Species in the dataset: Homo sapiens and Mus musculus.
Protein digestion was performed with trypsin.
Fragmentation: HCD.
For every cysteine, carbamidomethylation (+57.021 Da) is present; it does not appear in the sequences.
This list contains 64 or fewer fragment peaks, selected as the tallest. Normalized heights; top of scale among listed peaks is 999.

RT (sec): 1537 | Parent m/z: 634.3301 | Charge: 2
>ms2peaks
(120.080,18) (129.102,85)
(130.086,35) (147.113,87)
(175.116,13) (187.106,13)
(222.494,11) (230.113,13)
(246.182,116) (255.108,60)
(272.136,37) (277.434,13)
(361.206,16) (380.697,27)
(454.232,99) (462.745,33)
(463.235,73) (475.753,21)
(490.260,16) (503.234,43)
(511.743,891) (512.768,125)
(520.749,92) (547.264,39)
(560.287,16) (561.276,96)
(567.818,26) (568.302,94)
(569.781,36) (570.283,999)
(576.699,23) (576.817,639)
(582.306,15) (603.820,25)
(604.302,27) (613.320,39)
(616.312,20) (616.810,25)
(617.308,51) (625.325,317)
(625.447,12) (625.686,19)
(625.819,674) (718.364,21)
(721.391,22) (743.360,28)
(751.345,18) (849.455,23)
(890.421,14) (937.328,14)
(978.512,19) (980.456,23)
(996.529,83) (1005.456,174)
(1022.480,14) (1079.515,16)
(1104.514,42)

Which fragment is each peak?
147.113 [y1]; 246.182 [y2]; 361.206 [y3]; 721.391 [y6]; 849.455 [y7]; 996.529 [y8]; 576.817 [y9++]; 272.136 [b2]; 547.264 [b4]; 380.697 [b6++]; 454.232 [b7++]; 1022.480 [b8]; 511.743 [b8++]; 561.276 [b9++]; 129.102 [y1-H2O]; 130.086 [y1-NH3]; 490.260 [y4-H2O]; 978.512 [y8-H2O]; 567.818 [y9-H2O++]; 568.302 [y9-NH3++]; 255.108 [b2-NH3]; 743.360 [b6-NH3]; 890.421 [b7-NH3]; 1005.456 [b8-NH3]; 503.234 [b8-NH3++]; 1104.514 [b9-NH3]; 625.325 [precursor-H2O++]; 625.819 [precursor-NH3++]; 120.080 [imm F]

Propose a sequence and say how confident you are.
DRFQGRFDVK
Chance of being right: 99%